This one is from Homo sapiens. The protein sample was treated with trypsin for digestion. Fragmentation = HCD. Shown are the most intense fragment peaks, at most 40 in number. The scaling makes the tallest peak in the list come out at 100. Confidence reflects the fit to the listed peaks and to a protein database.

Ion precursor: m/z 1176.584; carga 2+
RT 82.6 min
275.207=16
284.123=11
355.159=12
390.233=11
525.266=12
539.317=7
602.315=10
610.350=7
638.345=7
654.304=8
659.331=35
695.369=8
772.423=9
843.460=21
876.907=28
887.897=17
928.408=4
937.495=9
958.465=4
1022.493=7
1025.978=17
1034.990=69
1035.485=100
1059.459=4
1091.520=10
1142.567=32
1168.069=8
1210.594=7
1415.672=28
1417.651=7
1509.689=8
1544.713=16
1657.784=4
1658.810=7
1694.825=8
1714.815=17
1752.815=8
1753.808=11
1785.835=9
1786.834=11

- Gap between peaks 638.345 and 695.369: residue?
  The residue mass of glycine (G) is 57.021, which matches the gap of 57.024.

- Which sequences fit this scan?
  1) LGLPGEAGLEGSEPSDALGPDDKK (prob. 0.99)

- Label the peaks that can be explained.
  275.207 = y2 | 390.233 = y3 | 602.315 = y5 | 659.331 = y6 | 772.423 = y7 | 843.460 = y8 | 958.465 = y9 | 1142.567 = y11 | 1415.672 = y14 | 1544.713 = y15 | 1657.784 = y16 | 1714.815 = y17 | 1785.835 = y18 | 1034.990 = y21²⁺ | 1091.520 = y22²⁺ | 638.345 = b7 | 695.369 = b8 | 937.495 = b10 | 1210.594 = b13 | 1509.689 = b16 | 1025.978 = y21-H2O²⁺ | 610.350 = a7 | 1168.069 = prec-NH3²⁺ | 284.123 = internal-PGE | 355.159 = internal-PGEA | 525.266 = internal-PGEAGL | 1035.485 = y21²⁺ iso1 | 1786.834 = y18 iso1

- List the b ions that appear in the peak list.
  b7, b8, b10, b13 and b16.

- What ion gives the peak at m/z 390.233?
  m/z 390.233 is assigned as y3, that is, the last 3 residues (DKK), charge 1+.

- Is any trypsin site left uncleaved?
  Yes; the enzyme missed 1, after K23.

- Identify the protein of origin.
  Histone-lysine N-methyltransferase 2D (KMT2D, O14686), residues 1618 to 1641.